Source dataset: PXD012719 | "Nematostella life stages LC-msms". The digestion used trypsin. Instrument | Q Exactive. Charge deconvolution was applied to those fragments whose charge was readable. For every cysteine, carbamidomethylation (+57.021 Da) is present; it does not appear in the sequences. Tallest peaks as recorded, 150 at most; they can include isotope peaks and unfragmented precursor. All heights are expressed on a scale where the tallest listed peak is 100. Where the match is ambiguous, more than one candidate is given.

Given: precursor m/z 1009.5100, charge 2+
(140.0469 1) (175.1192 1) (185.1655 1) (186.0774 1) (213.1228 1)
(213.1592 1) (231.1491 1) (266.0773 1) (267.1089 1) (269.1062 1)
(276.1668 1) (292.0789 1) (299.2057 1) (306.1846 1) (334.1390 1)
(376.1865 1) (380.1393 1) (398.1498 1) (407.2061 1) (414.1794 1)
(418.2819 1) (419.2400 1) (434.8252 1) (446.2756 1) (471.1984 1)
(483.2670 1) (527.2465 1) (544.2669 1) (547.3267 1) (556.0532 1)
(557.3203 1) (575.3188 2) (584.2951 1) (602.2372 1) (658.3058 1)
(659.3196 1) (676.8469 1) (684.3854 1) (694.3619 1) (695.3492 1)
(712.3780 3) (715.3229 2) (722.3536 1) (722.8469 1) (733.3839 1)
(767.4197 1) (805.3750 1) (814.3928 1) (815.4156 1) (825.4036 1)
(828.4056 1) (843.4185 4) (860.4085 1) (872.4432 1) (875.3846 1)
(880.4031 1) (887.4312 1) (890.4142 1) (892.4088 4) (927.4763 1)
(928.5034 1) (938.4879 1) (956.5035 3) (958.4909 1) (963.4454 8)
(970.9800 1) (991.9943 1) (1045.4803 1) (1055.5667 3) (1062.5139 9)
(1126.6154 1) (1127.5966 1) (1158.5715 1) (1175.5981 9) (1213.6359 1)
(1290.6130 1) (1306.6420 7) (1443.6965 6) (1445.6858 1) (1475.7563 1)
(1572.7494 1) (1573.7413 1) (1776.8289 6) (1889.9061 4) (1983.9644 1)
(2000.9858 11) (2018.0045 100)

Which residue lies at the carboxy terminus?
Arginine, symbol R.

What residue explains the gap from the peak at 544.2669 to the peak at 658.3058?
The spacing of 114.0389 matches asparagine (N), whose residue mass is 114.0429.

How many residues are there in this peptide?
17 residues in total.

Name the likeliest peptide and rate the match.
KIGFEHMIVASFNHMTR (prob. 99%)

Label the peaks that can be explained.
y_1 at 175.1192 | y_2 at 276.1668 | b_3 at 299.2057 | int. GFE at 334.1390 | int. EHM-H2O at 380.1393 | int. EHM at 398.1498 | y_3 at 407.2061 | int. FEH at 414.1794 | a_4 at 418.2819 | b_4 at 446.2756 | int. GFEH at 471.1984 | y_4 at 544.2669 | a_5 at 547.3267 | b_5 at 575.3188 | y_5 at 658.3058 | a_6 at 684.3854 | b_6-H2O at 694.3619 | b_6-NH3 at 695.3492 | b_6 at 712.3780 | y_12++ at 722.3536 | y_6 at 805.3750 | b_7-H2O at 825.4036 | b_7 at 843.4185 | y_14++ at 860.4085 | y_7-NH3 at 875.3846 | y_15-NH3++ at 880.4031 | y_7 at 892.4088 | a_8 at 928.5034 | b_8-H2O at 938.4879 | b_8 at 956.5035 | y_8 at 963.4454 | y_9-NH3 at 1045.4803 | b_9 at 1055.5667 | y_9 at 1062.5139 | b_10 at 1126.6154 | y_10-NH3 at 1158.5715 | y_10 at 1175.5981 | b_11 at 1213.6359 | y_11 at 1306.6420 | y_12 at 1443.6965 | y_13 at 1572.7494 | y_13 M+1 at 1573.7413 | y_15 at 1776.8289 | y_16 at 1889.9061 | precursor at 2018.0045

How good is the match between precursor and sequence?
The error is +1.4 ppm relative to the theoretical m/z of 1009.5086.

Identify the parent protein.
Uncharacterized protein (NEMVEDRAFT_v1g246312, A7SN52), residues 63 to 79.

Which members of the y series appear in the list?
y1, y2, y3, y4, y5, y6, y7, y8, y9, y10, y11, y12, y13, y14, y15 and y16.